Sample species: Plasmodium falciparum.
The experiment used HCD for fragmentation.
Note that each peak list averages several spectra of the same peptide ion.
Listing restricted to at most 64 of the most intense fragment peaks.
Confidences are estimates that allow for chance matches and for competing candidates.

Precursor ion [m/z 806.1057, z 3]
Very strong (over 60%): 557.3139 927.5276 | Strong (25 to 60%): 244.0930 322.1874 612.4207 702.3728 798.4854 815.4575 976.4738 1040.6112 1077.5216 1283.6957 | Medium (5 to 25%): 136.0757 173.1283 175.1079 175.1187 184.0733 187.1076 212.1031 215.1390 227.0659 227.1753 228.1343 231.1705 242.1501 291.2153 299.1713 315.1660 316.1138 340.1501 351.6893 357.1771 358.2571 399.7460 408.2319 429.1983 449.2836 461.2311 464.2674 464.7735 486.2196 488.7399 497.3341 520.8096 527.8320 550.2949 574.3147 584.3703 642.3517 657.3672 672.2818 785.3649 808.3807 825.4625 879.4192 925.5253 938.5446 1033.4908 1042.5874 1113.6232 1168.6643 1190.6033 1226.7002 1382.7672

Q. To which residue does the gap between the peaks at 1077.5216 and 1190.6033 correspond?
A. The separation is 113.0817, consistent with leucine or isoleucine (L/I) at residue mass 113.0841.

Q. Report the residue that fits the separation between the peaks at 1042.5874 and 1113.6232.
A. The residue matching the gap of 71.0358 is alanine (A), residue mass 71.0371.

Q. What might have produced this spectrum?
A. [iTRAQ4plex]-VGC[Carbamidomethyl]LQLINALITPAEELDFR
Estimated confidence: 99%
Alternatives: none close

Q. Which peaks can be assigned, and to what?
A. 175.1187 [y_1], 299.1713 [INA internal], 322.1874 [y_2], 461.2311 [b_3], 488.7399 [y_8^2+], 550.2949 [y_4], 574.3147 [b_4], 702.3728 [b_5], 808.3807 [y_6], 815.4575 [b_6], 879.4192 [y_7], 976.4738 [y_8], 1042.5874 [b_8], 1077.5216 [y_9], 1113.6232 [b_9], 1190.6033 [y_10], 1226.7002 [b_10]

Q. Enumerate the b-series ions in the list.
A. b3, b4, b5, b6, b8, b9 and b10.